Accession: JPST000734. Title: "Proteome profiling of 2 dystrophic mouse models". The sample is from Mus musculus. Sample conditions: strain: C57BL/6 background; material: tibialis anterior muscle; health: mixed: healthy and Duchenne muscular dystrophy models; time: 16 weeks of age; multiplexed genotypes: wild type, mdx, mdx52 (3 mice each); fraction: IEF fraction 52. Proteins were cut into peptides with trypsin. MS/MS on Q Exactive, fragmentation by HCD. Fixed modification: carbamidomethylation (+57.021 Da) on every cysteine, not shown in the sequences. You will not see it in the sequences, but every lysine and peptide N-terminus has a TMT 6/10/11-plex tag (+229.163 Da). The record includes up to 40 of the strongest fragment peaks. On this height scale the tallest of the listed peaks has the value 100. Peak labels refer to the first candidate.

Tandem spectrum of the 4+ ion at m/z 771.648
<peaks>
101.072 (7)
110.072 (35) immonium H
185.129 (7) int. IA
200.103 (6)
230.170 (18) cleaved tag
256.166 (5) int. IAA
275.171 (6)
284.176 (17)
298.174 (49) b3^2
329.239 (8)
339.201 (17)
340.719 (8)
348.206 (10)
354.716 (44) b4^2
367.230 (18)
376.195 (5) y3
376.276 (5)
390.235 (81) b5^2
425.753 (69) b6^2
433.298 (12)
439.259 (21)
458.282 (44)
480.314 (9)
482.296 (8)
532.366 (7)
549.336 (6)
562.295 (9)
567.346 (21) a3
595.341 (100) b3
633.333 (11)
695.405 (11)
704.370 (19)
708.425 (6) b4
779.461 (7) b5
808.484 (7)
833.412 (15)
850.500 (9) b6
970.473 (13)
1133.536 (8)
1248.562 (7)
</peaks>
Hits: {"DHIIAAHEAFLNTITSRCLLDSNSR": "45%", "DIHIAAHEAFLNTITSRCLLDSNSR": "5%"}
The peaks leave doubt about the order of one residue pair.
Precursor neutral mass: 3082.563 Da